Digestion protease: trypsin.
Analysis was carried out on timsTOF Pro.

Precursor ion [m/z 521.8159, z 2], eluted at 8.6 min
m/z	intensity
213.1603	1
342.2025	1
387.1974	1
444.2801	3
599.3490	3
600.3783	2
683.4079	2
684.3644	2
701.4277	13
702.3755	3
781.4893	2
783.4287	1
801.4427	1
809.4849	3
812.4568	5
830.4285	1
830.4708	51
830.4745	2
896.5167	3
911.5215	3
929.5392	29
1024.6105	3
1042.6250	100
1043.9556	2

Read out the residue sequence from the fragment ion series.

Precursor m/z 521.8159 at 2+ works out to 1041.617 Da neutral mass.

Take water plus a proton (19.018) as the start and read the y series from the C-terminus:
y(n) 444.2801: +425.2623 = an unassigned stretch
y(n) 600.3783: +156.0982 = R
y(n) 701.4277: +101.0494 = T
y(n) 830.4745: +129.0468 = E
y(n) 929.5392: +99.0647 = V
From the last y ion to the whole peptide (MH+): 113.09 = L/I

Stepping through the b ions from the N-terminus, beginning from a proton (1.007):
b2 213.1603: +212.1530 = a gap that may be L/I + V (this step gives no order)
b3 342.2025: +129.0422 = E
b5 599.3490: +257.1465 = a gap that may be E + K, or R + T (this step gives no order)
b7 809.4849: +210.1359 = a gap that may be L/I + P (this step gives no order)
b8 896.5167: +87.0318 = S
Taking water and the last b ion from MH+ leaves 128.10 = K

What the steps support is LVETR<gap 210.1359>SK; they leave the rest open. L is written for L/I.

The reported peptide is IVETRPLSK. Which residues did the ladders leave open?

PL weighs 210.137, for the gap of 210.1359.
Its calculated mass is 1041.618 Da, and the precursor gives 1041.617.

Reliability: almost certain, 99%
Interpreted peaks: 444.2801 y_4; 600.3783 y_5; 701.4277 y_6; 830.4745 y_7; 929.5392 y_8; 213.1603 b_2; 342.2025 b_3; 599.3490 b_5; 809.4849 b_7; 896.5167 b_8; 812.4568 y_7-18; 911.5215 y_8-18; 781.4893 a_7; 1042.6250 precursor; 387.1974 int ETR